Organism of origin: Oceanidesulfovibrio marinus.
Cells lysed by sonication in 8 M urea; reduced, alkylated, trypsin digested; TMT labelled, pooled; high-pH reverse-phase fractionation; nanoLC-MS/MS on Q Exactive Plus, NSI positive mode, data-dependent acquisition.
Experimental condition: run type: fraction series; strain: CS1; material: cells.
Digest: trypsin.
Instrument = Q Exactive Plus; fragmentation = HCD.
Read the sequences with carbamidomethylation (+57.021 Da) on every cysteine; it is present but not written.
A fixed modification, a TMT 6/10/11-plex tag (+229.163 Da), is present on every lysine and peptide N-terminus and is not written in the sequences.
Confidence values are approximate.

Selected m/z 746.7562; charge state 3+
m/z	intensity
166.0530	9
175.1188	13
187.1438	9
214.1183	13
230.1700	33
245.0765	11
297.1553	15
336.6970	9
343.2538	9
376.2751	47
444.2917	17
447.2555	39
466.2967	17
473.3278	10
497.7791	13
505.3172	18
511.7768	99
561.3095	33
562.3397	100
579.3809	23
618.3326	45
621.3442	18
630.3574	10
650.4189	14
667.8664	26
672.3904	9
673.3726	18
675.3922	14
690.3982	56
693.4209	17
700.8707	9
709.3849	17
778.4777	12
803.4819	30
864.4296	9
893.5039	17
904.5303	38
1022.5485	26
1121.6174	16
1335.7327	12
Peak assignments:
214.1183  VN internal
230.1700  tag ion
245.0765  DE internal
336.6970  y4-H2O++
376.2751  y1
447.2555  b7++
466.2967  b2
505.3172  y2
511.7768  b8++
561.3095  b9++
562.3397  y3
579.3809  b3
618.3326  b10++
650.4189  b4
667.8664  b11++
672.3904  y4-H2O
690.3982  y4
709.3849  b12-H2O++
778.4777  b6
803.4819  y5
893.5039  b7
904.5303  y6
1022.5485  b8
1121.6174  b9
Match: HVIAGADEVNVTLQGEK 99%
PTMs: only the fixed ones
Error: +2.1 ppm
Intensity explained: 79%
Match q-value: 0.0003
Protein match: Probable periplasmic serine endoprotease DegP-like (DQK91_11640, A0A6P1ZI47)
Protein's organism: Oceanidesulfovibrio marinus
Measured neutral mass: 2237.247 Da
Termini: one end was not made by the enzyme
Stretches of unproven order: H1-V2, G5-A6